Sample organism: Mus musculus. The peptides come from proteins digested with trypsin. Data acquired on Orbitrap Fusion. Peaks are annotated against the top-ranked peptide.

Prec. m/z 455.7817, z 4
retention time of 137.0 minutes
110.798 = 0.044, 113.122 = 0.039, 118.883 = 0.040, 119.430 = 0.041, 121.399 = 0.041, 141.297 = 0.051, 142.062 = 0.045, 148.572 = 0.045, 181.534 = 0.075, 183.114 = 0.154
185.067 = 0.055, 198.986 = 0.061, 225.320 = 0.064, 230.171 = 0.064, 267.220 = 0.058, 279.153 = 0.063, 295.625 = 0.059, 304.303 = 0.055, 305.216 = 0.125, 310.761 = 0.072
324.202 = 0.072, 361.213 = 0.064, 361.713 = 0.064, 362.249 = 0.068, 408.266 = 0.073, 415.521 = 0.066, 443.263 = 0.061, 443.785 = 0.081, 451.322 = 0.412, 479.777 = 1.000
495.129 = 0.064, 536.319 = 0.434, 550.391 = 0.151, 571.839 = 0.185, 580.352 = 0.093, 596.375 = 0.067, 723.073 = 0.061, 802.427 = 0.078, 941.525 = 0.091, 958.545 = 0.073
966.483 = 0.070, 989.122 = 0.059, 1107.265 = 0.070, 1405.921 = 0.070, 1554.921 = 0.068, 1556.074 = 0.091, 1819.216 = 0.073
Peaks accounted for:
451.32,y1+
550.39,y2+
324.20,b2++
958.55,b5+
479.78,b5++
536.32,b6++
571.84,b7++
941.53,b5-NH3+
305.22,intact tag
Top hit: (+304.21)-WRPVDLAQVK(+304.21) - 0.99
PTMs: a TMTpro tag on the N-terminus and a TMTpro tag on K10 | Error: +0.6 ppm | Intensity explained: 51% | Backbone bonds with an ion: 6 of 9 | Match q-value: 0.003 | Protein match: Neural cell adhesion molecule L1 (L1cam, P11627) | Protein positions: 832-841 | Observed mass: 1819.098 Da | Order not shown by the fragments: W1-R2, P3-D5